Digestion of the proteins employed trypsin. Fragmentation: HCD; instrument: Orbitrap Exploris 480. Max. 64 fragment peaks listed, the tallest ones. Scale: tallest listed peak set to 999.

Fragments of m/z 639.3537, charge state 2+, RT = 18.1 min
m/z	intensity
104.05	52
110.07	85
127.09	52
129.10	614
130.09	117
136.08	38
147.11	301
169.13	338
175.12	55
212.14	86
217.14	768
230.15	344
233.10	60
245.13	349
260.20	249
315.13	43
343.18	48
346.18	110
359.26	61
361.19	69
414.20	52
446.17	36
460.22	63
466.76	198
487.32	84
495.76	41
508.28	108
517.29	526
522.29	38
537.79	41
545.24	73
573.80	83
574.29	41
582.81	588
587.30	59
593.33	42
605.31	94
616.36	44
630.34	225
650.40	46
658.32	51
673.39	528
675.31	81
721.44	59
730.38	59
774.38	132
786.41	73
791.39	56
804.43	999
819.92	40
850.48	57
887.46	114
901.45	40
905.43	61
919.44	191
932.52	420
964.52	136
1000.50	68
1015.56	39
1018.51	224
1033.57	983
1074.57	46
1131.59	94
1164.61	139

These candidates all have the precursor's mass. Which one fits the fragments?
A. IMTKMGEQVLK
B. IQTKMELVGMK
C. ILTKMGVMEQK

Candidate A.

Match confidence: secure, 99%
Explained peaks: 104.05 imm M; 129.10 y1-H2O; 130.09 y1-NH3; 147.11 y1; 212.14 int(TK-H2O); 217.14 a2; 230.15 int(TK); 233.10 int(MT); 245.13 b2; 260.20 y2; 315.13 int(GEQ); 343.18 int(MTK-H2O); 346.18 b3; 359.26 y3; 361.19 int(MTK); 414.20 int(GEQV); 446.17 int(MGEQ); 460.22 b8++; 466.76 y8++; 487.32 y4; 508.28 y9-H2O++; 517.29 y9++; 573.80 y10-H2O++; 574.29 y10-NH3++; 582.81 y10++; 587.30 b5-H2O; 605.31 b5; 616.36 y5; 630.34 parent-H2O++; 673.39 y6; 786.41 y7-H2O; 804.43 y7; 919.44 b8; 932.52 y8; 1000.50 b9-H2O; 1015.56 y9-H2O; 1018.51 b9; 1033.57 y9; 1131.59 b10; 1164.61 y10
Likely also present: GSGINEAFTVRK (2+, m/z 639.84): 650.40 y5; 721.44 y6; 850.48 y7; 964.52 y8